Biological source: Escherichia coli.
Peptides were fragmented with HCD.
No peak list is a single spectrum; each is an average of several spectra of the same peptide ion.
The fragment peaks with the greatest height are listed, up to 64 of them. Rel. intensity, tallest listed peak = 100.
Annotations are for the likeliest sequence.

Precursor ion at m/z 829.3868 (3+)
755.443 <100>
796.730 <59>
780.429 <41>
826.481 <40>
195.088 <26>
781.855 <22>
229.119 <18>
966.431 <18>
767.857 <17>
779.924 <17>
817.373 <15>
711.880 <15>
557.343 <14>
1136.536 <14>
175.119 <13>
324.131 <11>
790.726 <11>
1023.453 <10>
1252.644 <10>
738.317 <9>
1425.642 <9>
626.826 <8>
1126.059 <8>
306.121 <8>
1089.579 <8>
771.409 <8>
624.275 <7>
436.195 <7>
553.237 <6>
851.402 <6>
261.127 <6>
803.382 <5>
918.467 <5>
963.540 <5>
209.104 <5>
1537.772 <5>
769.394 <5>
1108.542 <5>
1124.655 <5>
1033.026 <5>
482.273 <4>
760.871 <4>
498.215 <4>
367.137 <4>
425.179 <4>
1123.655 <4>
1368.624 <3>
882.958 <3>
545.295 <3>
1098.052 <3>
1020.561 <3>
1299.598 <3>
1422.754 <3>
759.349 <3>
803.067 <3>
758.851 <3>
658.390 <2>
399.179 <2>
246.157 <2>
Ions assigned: 175.12 y1, 246.16 y2, 557.34 y5, 658.39 y6, 755.44 y7, 826.48 y8, 963.54 y9, 482.27 y9++, 1020.56 y10, 760.87 y14++, 195.09 b2, 324.13 b3, 425.18 b4, 553.24 b5, 624.28 b6, 738.32 b7, 851.40 b8, 966.43 b9, 1023.45 b10, 1136.54 b11, 1299.60 b12, 1089.58 y11-H3PO4, 545.30 y11-H3PO4++, 1252.64 y12-H3PO4, 626.83 y12-H3PO4++, 1422.75 y14-H3PO4, 711.88 y14-H3PO4++, 1537.77 y15-H3PO4, 769.39 y15-H3PO4++, 882.96 y17-H3PO4++, 1033.03 y20-H3PO4++, 1126.06 y22-H3PO4++, 306.12 b3-H2O, 1368.62 b13-H3PO4, 1425.64 b14-H3PO4, 781.86 b15-H3PO4++, 817.37 b16-H3PO4++, 1108.54 a11, 796.73 precursor-H3PO4+++, 209.10 internal-HA, 229.12 internal-ID
Rank 1: HGETQANIDGLYS[Phospho]GHAPTPLTAR
Match confidence: secure
Other possibilities: -
Intensity explained: 78%
Bonds covered: 19 of 22
Protein match: Adenosylcobalamin/alpha-ribazole phosphatase (cobC, P52086)
Residues: 8-30